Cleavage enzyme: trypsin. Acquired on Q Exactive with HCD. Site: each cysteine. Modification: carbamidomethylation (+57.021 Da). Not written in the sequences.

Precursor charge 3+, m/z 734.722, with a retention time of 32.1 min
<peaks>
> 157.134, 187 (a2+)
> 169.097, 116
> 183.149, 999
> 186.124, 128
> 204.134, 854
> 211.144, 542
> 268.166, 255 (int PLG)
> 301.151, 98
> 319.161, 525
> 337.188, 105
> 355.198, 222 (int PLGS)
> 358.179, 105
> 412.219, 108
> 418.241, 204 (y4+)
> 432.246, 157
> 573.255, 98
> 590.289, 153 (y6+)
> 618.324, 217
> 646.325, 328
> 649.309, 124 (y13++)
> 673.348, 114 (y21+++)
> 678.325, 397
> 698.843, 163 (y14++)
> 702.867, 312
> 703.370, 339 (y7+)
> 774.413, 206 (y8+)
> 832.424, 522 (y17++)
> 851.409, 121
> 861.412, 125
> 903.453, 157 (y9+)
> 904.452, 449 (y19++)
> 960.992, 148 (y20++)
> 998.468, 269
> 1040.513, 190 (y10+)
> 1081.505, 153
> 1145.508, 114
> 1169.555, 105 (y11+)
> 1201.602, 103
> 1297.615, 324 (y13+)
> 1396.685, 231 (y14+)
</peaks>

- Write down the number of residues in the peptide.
  23 residues long.

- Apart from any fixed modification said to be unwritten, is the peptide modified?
  Modifications to report: none.

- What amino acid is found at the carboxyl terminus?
  That is arginine (R).

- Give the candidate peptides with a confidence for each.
  1. ALPLGSPAVVGAEHEALGDTAAR (0.99)